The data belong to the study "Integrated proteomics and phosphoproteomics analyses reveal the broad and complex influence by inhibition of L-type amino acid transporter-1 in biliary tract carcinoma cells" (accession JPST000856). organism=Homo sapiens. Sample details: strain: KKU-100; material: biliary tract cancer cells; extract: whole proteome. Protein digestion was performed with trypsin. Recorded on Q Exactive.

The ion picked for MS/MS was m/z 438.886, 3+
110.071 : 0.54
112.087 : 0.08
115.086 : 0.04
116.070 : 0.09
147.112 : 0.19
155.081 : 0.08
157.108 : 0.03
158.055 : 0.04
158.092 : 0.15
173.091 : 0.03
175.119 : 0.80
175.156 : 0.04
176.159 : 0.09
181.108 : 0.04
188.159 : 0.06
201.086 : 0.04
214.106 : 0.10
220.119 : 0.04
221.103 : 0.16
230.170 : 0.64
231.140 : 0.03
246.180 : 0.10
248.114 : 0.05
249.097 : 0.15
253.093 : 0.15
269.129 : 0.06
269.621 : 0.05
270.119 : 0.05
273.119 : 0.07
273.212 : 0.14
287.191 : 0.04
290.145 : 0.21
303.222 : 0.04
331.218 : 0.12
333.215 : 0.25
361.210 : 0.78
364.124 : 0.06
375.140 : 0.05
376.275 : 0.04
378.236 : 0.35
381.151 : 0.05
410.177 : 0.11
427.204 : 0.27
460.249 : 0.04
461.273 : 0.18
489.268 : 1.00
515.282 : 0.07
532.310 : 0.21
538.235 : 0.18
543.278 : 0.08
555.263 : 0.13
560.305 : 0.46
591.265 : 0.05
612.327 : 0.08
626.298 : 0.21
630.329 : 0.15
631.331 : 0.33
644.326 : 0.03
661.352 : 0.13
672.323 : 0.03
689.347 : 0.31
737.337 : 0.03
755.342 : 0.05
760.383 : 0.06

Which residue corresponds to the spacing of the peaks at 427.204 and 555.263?
gap=128.059; residue=glutamine (Q); residue mass=128.059

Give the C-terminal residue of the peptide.
R, that is, arginine.

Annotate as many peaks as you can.
b2 489.268
y1 175.119
b1 361.210
intact tag 230.170
imm(H) 110.071
b3 560.305
b4 689.347
y3 427.204
a1 333.215
a3 532.310
y2 290.145
y5 626.298
y4-NH3 538.235
a2 461.273
y1-NH3 158.092
int HD 253.093
y4 555.263
a4 661.352
y3-NH3 410.177
y3++ 214.106
imm(R-NH3) 112.087
b3-NH3 543.278
y2-NH3 273.119
b5 760.383
y4-H2O++ 269.129
y4-NH3++ 269.621
int QHD 381.151
y6 755.342
int AE 201.086
b4-NH3 672.323
y6-H2O 737.337
y1-H2O 157.108
int AE-CO 173.091

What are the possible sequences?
{"(tmt)-MQAEAQHDR": 0.99}

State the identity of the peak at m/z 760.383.
That's b5 at m/z 760.383, in other words the first 5 residues (MQAEA), charge 1+.